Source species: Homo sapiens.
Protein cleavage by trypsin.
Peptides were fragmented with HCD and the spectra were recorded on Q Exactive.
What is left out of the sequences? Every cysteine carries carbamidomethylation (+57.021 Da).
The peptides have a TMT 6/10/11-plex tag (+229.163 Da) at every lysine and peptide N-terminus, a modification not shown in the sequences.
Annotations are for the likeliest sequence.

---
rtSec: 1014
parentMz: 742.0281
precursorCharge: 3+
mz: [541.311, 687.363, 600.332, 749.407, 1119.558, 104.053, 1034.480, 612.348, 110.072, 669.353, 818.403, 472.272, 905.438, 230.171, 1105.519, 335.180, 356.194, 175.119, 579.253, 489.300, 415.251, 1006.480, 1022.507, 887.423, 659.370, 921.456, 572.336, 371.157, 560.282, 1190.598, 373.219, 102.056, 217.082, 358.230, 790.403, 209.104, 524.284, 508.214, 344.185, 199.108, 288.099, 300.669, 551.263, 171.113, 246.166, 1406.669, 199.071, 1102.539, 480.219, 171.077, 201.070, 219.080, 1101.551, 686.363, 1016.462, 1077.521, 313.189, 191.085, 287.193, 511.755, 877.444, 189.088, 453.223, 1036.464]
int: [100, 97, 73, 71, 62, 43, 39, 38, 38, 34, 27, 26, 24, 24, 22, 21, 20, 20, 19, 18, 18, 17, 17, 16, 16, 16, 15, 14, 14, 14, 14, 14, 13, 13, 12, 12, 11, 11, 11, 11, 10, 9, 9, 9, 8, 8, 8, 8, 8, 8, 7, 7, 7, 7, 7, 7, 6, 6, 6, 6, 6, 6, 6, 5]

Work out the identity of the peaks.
{"y1 +R": 175.12, "y3 +PT": 373.22, "y5 +PA": 541.31, "y6 +A": 612.35, "y7 +H": 749.41, "y9 +GD": 921.46, "y10 +T": 1022.51, "y10^2+": 511.76, "y11 +P": 1119.56, "y11^2+": 560.28, "y12 +A": 1190.60, "y14 +SE": 1406.67, "b1 +G": 287.19, "b2 +A": 358.23, "b3 +G": 415.25, "b4 +G": 472.27, "b5 +Q": 600.33, "b6 +S": 687.36, "b7 +M": 818.40, "b8 +S": 905.44, "b9 +E": 1034.48, "b10 +A": 1105.52, "y3-NH3": 356.19, "y5-NH3": 524.28, "y11-H2O": 1101.55, "y11-NH3": 1102.54, "b6-H2O": 669.35, "b8-H2O": 887.42, "b9-H2O": 1016.46, "a5": 572.34, "a6": 659.37, "a8": 877.44, "a9": 1006.48, "a10": 1077.52, "int PT-CO": 171.11, "int SE-CO": 189.09, "int SM-CO": 191.09, "int SE-H2O": 199.07, "int PT": 199.11, "int SM-H2O": 201.07, "int HA": 209.10, "int SE": 217.08, "int SM": 219.08, "int PTGD": 371.16, "int PTGDH": 508.21, "int PTGDHA": 579.25, "immonium E": 102.06, "immonium M": 104.05, "immonium H": 110.07, "cleaved tag": 230.17}

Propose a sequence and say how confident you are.
GAGGQSMSEAPTGDHAPAPTR
Certainty: firm

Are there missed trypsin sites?
Missed cleavages: none.